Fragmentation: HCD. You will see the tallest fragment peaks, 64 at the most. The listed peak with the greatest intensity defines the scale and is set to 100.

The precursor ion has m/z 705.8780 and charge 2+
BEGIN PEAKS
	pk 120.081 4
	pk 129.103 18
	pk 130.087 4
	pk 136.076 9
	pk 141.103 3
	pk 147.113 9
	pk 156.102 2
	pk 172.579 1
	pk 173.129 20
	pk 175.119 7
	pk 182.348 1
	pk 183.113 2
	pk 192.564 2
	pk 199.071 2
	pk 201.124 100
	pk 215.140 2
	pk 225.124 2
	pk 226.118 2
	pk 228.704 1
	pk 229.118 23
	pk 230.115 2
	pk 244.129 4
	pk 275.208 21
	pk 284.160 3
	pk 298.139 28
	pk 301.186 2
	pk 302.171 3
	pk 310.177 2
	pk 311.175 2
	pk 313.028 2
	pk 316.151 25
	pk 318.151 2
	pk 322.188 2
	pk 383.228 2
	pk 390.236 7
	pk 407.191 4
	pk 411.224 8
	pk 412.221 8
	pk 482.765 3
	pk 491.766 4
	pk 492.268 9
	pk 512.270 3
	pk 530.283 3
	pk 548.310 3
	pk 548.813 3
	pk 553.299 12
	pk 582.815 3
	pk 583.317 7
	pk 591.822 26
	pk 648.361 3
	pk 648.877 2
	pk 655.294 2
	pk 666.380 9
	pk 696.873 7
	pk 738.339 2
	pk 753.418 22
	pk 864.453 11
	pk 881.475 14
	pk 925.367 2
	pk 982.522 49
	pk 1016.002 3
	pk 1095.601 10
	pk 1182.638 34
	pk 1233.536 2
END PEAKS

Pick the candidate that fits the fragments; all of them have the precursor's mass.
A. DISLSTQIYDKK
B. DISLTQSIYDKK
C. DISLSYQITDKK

The answer is DISLTQSIYDKK, option B. Totals of matched b and y ions: 14 for A, 17 for B and 12 for C.

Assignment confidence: high
Annotated peaks:
| m/z | ion |
|---|---|
| 129.103 | y1-H2O |
| 130.087 | y1-NH3 |
| 136.076 | imm. Y |
| 147.113 | y1 |
| 201.124 | a2 |
| 215.140 | internal LT |
| 229.118 | b2 |
| 230.115 | internal TQ |
| 244.129 | internal DK |
| 275.208 | y2 |
| 284.160 | internal SLT-H2O |
| 298.139 | b3-H2O |
| 302.171 | internal SLT |
| 316.151 | b3 |
| 390.236 | y3 |
| 407.191 | internal YDK |
| 411.224 | b4-H2O |
| 482.765 | y8-H2O 2+ |
| 491.766 | y8 2+ |
| 512.270 | b5-H2O |
| 530.283 | b5 |
| 548.310 | y9 2+ |
| 548.813 | y9 2+ 13C |
| 553.299 | y4 |
| 582.815 | y10-H2O 2+ |
| 591.822 | y10 2+ |
| 648.361 | y11 2+ |
| 666.380 | y5 |
| 696.873 | parent-H2O 2+ |
| 753.418 | y6 |
| 864.453 | y7-NH3 |
| 881.475 | y7 |
| 982.522 | y8 |
| 1095.601 | y9 |
| 1182.638 | y10 |